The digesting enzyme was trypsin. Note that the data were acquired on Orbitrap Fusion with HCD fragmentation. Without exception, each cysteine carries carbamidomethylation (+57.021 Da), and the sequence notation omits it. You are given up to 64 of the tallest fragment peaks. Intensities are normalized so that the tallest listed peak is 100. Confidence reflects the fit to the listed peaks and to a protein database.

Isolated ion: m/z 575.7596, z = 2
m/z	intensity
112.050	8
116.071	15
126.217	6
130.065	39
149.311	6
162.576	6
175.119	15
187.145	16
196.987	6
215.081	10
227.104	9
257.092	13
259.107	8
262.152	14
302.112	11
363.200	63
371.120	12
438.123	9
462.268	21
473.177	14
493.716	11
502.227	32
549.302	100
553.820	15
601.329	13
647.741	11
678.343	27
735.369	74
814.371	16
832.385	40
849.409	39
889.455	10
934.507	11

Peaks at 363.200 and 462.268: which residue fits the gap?
Subtraction gives 99.068, which matches the residue mass of valine (V) (99.068).

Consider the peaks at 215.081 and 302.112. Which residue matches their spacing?
The gap equals 87.031 and corresponds to serine (S), which has a residue mass of 87.032.

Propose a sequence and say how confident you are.
(fo)-WSNGESVTSR - fairly high

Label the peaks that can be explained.
549.302 = y5+ | 735.369 = y7+ | 363.200 = y3+ | 832.385 = y8-NH3+ | 849.409 = y8+ | 678.343 = y6+ | 462.268 = y4+ | 175.119 = y1+ | 473.177 = b4+ | 262.152 = y2+ | 302.112 = b2+ | 215.081 = b1+